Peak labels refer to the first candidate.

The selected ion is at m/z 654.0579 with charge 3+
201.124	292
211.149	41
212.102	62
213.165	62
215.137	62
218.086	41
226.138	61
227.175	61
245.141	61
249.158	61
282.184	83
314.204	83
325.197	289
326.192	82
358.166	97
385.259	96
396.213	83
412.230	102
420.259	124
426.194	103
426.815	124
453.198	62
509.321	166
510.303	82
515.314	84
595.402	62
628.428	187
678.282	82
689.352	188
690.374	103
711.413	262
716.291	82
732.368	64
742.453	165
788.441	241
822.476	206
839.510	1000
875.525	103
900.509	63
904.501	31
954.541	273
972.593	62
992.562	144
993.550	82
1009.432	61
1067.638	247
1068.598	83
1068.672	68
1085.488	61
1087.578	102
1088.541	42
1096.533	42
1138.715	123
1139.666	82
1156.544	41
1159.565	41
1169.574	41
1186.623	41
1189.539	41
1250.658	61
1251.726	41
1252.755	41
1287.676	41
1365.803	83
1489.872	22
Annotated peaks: y(6) 742.453, y(7) 839.510, y(7)++ 420.259, y(8) 954.541, y(9) 1067.638, y(11) 1251.726, y(12) 1365.803, b(2) 201.124, b(3) 314.204, y(7)-NH3 822.476, b(9)-H2O 875.525
Peptide call: SLLAPLNLAIDPNIQIVR
How sure: 0.90
Not ruled out: none
PTMs: none; Elemental formula: C89H154N24O25; Calculated mass: 1959.1517 Da; Precursor mass error: +0.1 ppm; Intensity explained: 36%

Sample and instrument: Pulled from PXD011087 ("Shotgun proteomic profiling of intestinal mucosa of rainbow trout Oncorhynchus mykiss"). Origin (species): Oncorhynchus mykiss. Sample details: material: posterior intestinal mucosa; treatment: mock exposure (sterile tryptic soya broth); time: 3 days post exposure; extract: FASP tryptic digest. Digestion was done with trypsin. Recorded on TripleTOF 5600.